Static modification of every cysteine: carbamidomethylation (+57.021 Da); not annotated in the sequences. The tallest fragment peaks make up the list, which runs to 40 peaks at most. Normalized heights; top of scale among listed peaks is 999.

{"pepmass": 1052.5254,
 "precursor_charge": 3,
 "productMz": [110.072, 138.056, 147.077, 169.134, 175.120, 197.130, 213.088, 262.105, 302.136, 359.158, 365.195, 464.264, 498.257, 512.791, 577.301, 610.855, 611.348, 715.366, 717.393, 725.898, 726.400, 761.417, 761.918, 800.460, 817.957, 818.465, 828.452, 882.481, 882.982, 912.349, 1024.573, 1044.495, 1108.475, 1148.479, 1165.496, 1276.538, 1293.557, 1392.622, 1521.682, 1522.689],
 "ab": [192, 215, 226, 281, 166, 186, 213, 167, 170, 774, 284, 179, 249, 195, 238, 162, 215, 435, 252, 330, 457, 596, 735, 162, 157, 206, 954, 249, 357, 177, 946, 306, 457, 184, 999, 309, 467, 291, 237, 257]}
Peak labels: -
Possible sequences: unidentified
Precursor neutral mass: 3154.554 Da

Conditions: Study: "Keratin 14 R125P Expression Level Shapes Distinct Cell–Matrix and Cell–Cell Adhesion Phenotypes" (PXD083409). organism=Homo sapiens. Experimental condition: material: integrin adhesion complexes from keratinocytes; time: 72 h culture; extract: DTBP-crosslinked integrin adhesion complex isolation, in-gel trypsin digestion. Digestion enzyme: trypsin. The peptides were measured on Q Exactive HF.